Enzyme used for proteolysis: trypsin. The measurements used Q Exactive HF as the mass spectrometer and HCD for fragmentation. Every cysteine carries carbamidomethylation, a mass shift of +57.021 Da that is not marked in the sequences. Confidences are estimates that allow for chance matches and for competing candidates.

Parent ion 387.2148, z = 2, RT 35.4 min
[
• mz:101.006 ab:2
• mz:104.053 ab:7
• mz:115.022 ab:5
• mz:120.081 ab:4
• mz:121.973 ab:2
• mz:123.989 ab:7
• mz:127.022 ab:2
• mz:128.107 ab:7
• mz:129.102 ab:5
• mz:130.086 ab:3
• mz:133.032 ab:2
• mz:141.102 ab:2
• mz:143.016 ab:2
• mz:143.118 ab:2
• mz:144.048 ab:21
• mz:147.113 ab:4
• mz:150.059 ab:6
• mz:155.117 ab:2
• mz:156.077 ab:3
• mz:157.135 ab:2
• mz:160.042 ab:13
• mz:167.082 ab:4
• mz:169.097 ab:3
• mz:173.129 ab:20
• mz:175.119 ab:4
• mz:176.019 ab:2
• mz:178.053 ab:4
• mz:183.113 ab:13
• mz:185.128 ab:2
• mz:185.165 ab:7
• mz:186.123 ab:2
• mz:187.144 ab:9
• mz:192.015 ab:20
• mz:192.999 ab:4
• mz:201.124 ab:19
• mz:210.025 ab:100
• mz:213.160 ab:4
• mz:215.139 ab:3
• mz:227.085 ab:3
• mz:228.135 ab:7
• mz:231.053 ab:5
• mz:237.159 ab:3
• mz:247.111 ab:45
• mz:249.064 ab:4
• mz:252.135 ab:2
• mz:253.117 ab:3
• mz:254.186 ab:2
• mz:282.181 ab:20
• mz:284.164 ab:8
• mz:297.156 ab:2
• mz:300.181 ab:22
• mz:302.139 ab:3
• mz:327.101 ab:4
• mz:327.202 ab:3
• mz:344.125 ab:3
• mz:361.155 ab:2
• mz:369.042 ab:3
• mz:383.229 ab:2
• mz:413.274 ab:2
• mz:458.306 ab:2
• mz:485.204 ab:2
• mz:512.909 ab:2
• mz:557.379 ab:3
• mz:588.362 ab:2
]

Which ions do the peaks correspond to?
y1 +M = 150.059, y2 +P = 247.111, y3 +N = 361.155, b2 +VT = 201.124, b4 +VI = 413.274, y3-NH3 = 344.125, b2-H2O = 183.113, b3-H2O = 282.181, a2 = 173.129, int VIN = 327.202, immonium M = 104.053

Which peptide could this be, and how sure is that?
VTVINPM - 0.90